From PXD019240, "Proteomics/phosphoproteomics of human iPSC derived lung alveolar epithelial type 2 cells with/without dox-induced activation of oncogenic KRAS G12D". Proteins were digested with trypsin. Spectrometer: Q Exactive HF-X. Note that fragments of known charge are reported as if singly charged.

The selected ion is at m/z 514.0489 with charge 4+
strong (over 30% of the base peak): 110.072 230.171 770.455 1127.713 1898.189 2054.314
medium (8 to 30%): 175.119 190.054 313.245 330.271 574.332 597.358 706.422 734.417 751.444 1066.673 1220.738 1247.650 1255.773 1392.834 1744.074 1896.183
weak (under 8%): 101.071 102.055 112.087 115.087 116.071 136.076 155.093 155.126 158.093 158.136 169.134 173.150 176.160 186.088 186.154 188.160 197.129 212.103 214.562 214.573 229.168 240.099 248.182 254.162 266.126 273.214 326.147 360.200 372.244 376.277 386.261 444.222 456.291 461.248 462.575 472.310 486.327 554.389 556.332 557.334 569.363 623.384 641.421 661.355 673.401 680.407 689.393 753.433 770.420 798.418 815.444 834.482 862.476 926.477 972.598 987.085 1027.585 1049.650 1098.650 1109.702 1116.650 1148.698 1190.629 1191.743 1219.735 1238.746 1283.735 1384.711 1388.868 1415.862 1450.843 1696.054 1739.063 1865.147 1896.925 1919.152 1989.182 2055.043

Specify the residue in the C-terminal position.
R, arginine.

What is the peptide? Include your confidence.
[Acetyl]-M[Oxidation]NK[TMT6plex]HQK[TMT6plex]PVLTGQR (99%)

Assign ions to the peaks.
230.171 (whole tag) | 110.072 (immonium H) | 770.455 (y(7)) | 1127.713 (y(8)) | 175.119 (y(1)) | 1255.773 (y(9)) | 597.358 (b(3)-64) | 190.054 (b(1)) | 574.332 (y(5)) | 1392.834 (y(10)) | 734.417 (b(4)-64) | 862.476 (b(5)-64) | 770.420 (a(4)) | 1238.746 (y(9)-17) | 101.071 (immonium Q) | 461.248 (y(4)) | 673.401 (y(6)) | 158.093 (y(1)-17) | 112.087 (immonium R-17) | 1219.735 (b(6)-64) | 360.200 (y(3)) | 623.384 (int(K[TMT6plex]HQ)) | 240.099 (b(2)-64) | 798.418 (b(4)) | 926.477 (b(5)) | 1283.735 (b(6)) | 1415.862 (b(8)-64) | 753.433 (y(7)-17) | 661.355 (b(3)) | 1109.702 (y(8)-18) | 444.222 (y(4)-17) | 554.389 (int(K[TMT6plex]PV))

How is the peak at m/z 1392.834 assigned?
m/z 1392.834 is y(10): the last 10 residues (HQKPVLTGQR), charge 1+.

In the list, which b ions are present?
b1, b3, b4, b5 and b6.